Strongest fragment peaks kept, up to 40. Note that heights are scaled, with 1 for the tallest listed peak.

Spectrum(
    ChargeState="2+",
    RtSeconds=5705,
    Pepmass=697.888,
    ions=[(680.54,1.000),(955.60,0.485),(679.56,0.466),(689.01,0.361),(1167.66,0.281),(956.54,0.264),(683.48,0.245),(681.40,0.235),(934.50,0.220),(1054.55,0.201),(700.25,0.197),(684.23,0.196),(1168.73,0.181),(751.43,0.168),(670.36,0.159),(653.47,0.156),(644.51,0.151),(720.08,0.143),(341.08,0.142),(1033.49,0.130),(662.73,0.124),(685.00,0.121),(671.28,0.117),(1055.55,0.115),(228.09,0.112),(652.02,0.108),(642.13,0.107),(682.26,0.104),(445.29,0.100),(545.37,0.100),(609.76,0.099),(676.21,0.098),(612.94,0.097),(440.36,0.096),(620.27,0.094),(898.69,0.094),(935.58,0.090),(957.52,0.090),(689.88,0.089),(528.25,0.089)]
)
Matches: {"VQLVGFGTFEVAK": "90%"}
Intensity explained: 39%; Backbone bonds with an ion: 5 of 12; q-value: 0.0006; Precursor neutral mass: 1393.761 Da; Stretches of unproven order: V1-Q2, G7-K13
Ion assignments: 228.09 is b2 | 341.08 is b3 | 440.36 is b4 | 644.51 is b6 | 683.48 is b7-H2O | 689.01 is precursor-H2O++ | 751.43 is y7 | 898.69 is y8 | 955.60 is y9 | 956.54 is y9 isotope | 1054.55 is y10 | 1055.55 is y10 isotope | 1167.66 is y11 | 1168.73 is y11 isotope

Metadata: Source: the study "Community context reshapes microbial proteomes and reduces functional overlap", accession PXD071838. The digestion used trypsin. The fragments were produced by CID. The fragment scans are low resolution (about ±0.5 m/z).